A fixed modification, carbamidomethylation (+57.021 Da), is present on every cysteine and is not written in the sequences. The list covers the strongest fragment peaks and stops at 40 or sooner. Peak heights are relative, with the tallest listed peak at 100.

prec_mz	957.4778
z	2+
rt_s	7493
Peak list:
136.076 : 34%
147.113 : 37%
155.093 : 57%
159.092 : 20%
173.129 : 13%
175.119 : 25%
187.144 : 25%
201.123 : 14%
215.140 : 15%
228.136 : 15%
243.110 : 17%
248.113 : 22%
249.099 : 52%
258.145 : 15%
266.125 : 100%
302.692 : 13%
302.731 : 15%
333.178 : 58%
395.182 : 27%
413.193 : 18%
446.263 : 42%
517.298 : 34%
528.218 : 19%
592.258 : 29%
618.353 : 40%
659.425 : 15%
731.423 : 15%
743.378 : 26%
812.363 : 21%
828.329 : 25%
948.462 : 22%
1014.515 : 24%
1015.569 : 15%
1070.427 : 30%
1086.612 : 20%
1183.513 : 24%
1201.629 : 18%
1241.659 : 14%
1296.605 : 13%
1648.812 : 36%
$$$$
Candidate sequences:
1. HQFDNADAGNLLTALGEK, probability 99%
Elemental formula: C82H128N24O29
Monoisotopic mass: 1912.9279 Da
Matched intensity: 73%
Bonds covered: 13 of 17
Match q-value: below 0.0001
Protein's organism: Caenorhabditis elegans
Residues the ladder does not order: H1-Q2, N5-A6, G9-N10, G16-E17
Peak labels:
* 147.113 = y(1)
* 187.144 = int LT-CO
* 215.140 = int LT
* 228.136 = int NL
* 243.110 = int AGN
* 248.113 = b(2)-H2O
* 249.099 = b(2)-NH3
* 258.145 = y(2)-H2O
* 266.125 = b(2)
* 333.178 = y(3)
* 395.182 = b(3)-H2O
* 413.193 = b(3)
* 446.263 = y(4)
* 517.298 = y(5)
* 528.218 = b(4)
* 592.258 = b(11)++
* 618.353 = y(6)
* 731.423 = y(7)
* 828.329 = b(7)
* 948.462 = precursor-H2O++
* 1015.569 = y(10)
* 1070.427 = b(10)
* 1086.612 = y(11)
* 1183.513 = b(11)
* 1201.629 = y(12)
* 1296.605 = b(12)
* 1648.812 = y(16)

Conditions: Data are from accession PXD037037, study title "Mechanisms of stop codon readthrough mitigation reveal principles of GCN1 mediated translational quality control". Organisms in this study: Caenorhabditis elegans and Homo sapiens. The digest was prepared with trypsin. Acquisition: HCD on Q Exactive HF.